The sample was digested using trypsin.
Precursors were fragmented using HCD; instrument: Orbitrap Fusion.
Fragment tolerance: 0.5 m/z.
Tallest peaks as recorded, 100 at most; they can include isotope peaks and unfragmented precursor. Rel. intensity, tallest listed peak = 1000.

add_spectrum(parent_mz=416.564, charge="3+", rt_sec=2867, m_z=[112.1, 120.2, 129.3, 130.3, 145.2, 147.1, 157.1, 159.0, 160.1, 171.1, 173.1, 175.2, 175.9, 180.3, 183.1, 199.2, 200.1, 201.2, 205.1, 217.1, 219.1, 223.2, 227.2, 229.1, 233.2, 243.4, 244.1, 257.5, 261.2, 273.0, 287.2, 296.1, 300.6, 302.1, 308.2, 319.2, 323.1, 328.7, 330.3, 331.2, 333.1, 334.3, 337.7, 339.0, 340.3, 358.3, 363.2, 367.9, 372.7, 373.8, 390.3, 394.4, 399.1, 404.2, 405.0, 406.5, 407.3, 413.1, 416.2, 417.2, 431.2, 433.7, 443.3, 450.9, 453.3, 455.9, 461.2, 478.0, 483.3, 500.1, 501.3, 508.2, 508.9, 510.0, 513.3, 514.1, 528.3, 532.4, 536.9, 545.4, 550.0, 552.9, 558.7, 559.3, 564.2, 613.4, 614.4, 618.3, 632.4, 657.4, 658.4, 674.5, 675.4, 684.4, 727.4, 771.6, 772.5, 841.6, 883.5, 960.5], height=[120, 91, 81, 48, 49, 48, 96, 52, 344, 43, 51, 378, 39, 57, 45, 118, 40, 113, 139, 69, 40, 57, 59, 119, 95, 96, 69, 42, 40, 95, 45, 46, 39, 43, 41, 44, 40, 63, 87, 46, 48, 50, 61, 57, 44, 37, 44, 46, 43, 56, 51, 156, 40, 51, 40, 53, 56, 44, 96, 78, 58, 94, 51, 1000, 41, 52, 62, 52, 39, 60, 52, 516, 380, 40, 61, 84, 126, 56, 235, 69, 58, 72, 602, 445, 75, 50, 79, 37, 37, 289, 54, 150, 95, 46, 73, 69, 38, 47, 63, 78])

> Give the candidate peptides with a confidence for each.
MTDLIETIRR
Probability: 99%

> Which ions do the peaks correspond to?
y1-H2O (157.1); y1 (175.2); a2 (205.1); b2 (233.2); b3-H2O (330.3); y6++ (394.4); y7++ (450.9); b4 (461.2); y8++ (508.2); y4-NH3 or b9-H2O++ (528.3); y4 (545.4); y9++ (558.7); y5-NH3 (657.4); y5-NH3 iso1 (658.4); y5 (674.5)

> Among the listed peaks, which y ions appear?
y1, y4, y5, y6, y7, y8 and y9.

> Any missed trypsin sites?
The missed-cleavage count is 1, with no cut after R9.

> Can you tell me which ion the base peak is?
The signal at m/z 450.9 corresponds to y7++, namely the last 7 residues (LIETIRR), charge 2+.

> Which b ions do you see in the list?
b2 and b4.